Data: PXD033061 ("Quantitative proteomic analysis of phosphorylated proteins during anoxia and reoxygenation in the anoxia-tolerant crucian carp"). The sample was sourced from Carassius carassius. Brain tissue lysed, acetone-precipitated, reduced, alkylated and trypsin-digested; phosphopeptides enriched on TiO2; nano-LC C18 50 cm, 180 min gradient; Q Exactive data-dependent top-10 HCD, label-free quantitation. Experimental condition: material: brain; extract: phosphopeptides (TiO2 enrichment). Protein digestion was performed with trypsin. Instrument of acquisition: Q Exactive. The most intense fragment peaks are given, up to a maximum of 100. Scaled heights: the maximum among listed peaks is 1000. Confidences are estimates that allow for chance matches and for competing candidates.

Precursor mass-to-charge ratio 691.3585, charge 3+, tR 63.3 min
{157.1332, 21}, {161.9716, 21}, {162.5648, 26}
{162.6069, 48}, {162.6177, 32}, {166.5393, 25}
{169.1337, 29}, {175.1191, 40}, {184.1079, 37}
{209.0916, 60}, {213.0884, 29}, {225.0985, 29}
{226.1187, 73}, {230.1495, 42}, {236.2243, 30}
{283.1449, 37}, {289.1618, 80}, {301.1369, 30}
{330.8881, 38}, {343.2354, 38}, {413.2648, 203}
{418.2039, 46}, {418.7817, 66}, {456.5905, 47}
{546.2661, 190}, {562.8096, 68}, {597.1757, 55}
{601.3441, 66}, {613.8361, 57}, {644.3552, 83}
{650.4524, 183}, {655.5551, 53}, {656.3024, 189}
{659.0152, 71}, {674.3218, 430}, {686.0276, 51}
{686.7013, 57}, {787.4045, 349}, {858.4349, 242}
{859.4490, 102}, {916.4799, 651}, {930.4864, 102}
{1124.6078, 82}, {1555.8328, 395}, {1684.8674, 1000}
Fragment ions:
| m/z | ion |
|---|---|
| 175.12 | y1+ +R |
| 289.16 | y2+ +N |
| 418.20 | y3+ +E |
| 546.27 | y4+ +Q |
| 674.32 | y5+ +Q |
| 787.40 | y6+ +I |
| 858.43 | y7+ +A |
| 230.15 | b2+ +TK |
| 343.24 | b3+ +L |
| 644.36 | b6+ +EAT |
Likeliest peptide: TKLEATLQEEAAIQQENR
Certainty: very high
Mods: none
Molecular formula: C86H146N26O33
Monoisotopic mass: 2071.0546 Da
Neutral mass: 2071.054 Da
Residues whose order the peaks leave open: T1-K2, E4-T6, L7-A11